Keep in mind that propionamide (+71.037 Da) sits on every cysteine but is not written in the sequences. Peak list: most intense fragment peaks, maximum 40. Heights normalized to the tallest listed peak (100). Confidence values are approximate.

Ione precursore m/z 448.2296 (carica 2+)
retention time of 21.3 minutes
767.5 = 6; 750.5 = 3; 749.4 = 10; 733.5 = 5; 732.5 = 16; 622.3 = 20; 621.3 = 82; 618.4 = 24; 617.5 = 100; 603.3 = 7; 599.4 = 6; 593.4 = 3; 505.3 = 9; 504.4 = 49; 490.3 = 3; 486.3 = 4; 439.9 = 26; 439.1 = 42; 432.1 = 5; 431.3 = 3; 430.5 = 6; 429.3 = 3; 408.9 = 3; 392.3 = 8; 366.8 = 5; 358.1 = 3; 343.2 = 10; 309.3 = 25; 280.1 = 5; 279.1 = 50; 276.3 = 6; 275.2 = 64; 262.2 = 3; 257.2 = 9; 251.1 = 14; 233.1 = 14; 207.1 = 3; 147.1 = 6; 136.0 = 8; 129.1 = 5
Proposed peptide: YDLGGDKK 99%
Matched intensity: 83%
Taxon: Clostridioides difficile
Precursor neutral mass: 894.445 Da
Explained peaks:
* 617.5 = y6+
* 621.3 = b6+
* 275.2 = y2+
* 279.1 = b2+
* 504.4 = y5+
* 439.1 = prec-H2O++
* 309.3 = y6++
* 618.4 = y6+ isotope
* 622.3 = b6+ isotope
* 732.5 = y7+
* 251.1 = a2+
* 749.4 = b7+
* 505.3 = y5+ isotope
* 257.2 = y2-H2O+
* 392.3 = b3+
* 603.3 = b6-H2O+
* 147.1 = y1+
* 599.4 = y6-H2O+
* 733.5 = y7+ isotope
* 486.3 = y5-H2O+
* 750.5 = b7+ isotope
* 429.3 = y4-H2O+
* 593.4 = a6+
* 262.2 = b2-NH3+

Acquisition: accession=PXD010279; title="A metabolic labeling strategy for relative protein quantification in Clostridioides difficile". Sample source (organism): Clostridioides difficile 630. Recorded for this sample: strain: 630Δerm; material: cells; extract: cytosolic protein fraction; medium: brain heart infusion (BHI) complex medium; time: late exponential phase; internal standard: 15N-labelled cells grown on 15N-CDCM. Protein digestion was performed with trypsin. Note that the data were acquired on LTQ Orbitrap Velos with CID fragmentation. The fragment scans are low resolution (about ±0.5 m/z).